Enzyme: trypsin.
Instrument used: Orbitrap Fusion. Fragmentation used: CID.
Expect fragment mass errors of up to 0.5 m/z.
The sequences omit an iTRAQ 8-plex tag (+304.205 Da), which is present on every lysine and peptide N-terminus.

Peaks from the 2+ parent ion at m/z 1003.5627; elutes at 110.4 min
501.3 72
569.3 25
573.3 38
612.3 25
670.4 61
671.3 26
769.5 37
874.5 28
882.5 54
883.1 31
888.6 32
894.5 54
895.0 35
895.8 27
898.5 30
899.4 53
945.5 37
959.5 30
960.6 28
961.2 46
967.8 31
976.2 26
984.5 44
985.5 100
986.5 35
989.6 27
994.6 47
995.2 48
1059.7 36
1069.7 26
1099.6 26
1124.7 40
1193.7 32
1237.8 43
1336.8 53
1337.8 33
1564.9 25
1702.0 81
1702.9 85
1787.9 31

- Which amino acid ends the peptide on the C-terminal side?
  Lysine (K).

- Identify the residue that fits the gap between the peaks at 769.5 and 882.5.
  Gap: 113.0 | Match: leucine or isoleucine (L/I) | Residue mass: 113.1

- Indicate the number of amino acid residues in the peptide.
  12 residues in total.

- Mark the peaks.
  769.5 (y4), 882.5 (y5 +L), 1336.8 (y9), 1564.9 (y11 +ID), 670.4 (b3 +HID), 874.5 (b5 +FG), 1124.7 (b7 +HI), 1237.8 (b8 +L), 994.6 (precursor-H2O(2+)), 671.3 (b3 isotope), 1337.8 (y9 isotope)

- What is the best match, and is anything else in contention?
  HIDFGHILGNFK
Probability: 0.99
Could also be: n/a

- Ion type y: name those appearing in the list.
  y4, y5, y9 and y11.

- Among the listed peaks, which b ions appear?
  b3, b5, b7 and b8.